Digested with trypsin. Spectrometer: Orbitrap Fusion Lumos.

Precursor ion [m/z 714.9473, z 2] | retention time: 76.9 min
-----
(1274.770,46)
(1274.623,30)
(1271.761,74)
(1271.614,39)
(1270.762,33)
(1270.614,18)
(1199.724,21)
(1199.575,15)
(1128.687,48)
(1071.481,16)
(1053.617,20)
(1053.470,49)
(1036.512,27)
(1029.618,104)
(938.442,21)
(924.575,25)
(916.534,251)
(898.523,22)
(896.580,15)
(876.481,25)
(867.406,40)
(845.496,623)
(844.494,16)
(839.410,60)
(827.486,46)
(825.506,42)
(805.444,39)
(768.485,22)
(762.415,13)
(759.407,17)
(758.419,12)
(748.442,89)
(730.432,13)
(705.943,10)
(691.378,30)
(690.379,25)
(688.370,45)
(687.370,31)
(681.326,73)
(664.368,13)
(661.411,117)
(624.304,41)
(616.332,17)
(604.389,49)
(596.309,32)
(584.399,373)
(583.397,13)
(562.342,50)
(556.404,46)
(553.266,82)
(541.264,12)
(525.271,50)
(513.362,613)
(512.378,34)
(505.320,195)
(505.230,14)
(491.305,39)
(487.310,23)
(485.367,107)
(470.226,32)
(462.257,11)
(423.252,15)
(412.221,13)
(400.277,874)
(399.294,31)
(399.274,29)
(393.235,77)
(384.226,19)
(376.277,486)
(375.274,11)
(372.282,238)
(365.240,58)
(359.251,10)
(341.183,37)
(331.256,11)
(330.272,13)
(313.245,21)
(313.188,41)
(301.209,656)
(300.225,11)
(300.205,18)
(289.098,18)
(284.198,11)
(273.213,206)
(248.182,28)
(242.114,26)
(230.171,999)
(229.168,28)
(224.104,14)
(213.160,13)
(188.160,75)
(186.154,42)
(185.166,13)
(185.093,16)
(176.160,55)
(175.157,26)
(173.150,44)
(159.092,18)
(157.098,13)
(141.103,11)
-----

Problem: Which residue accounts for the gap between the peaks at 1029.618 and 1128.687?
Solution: For a gap of 99.069, the match is valine (V), with residue mass 99.068.

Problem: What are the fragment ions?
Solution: 376.277 (y1 +K[TMT6plex]), 505.320 (y2 +E), 604.389 (y3 +V), 661.411 (y4 +G), 748.442 (y5 +S), 845.496 (y6 +P), 423.252 (y6^2), 916.534 (y7 +A), 1029.618 (y8 +I), 1128.687 (y9 +V), 301.209 (b1 +[TMT6plex]-A), 400.277 (b2 +V), 513.362 (b3 +I), 584.399 (b4 +A), 768.485 (b6 +PS), 825.506 (b7 +G), 924.575 (b8 +V), 1053.617 (b9 +E), 359.251 (y1-NH3), 487.310 (y2-H2O), 730.432 (y5-H2O), 827.486 (y6-H2O), 898.523 (y7-H2O), 273.213 (a1), 372.282 (a2), 485.367 (a3), 556.404 (a4), 896.580 (a8), 705.943 (p-H2O^2), 157.098 (internal-GV), 185.093 (internal-PS), 185.166 (internal-VI-CO), 213.160 (internal-VI), 224.104 (internal-PSG-H2O), 242.114 (internal-PSG), 284.198 (internal-VIA), 341.183 (internal-PSGV), 470.226 (internal-PSGVE), 230.171 (cleaved tag)

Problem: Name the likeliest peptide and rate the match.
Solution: [TMT6plex]-AVIAPSGVEK[TMT6plex]
Assignment confidence: very strong
Probably co-isolated: [TMT6plex]-YC[Carbamidomethyl]AGWADK[TMT6plex] [z=2] - 491.305 (y2), 553.266 (b2), 562.342 (y3), 624.304 (b3), 681.326 (b4), 805.444 (y5), 867.406 (b5), 876.481 (y6), 938.442 (b6), 1036.512 (y7), 1053.470 (b7)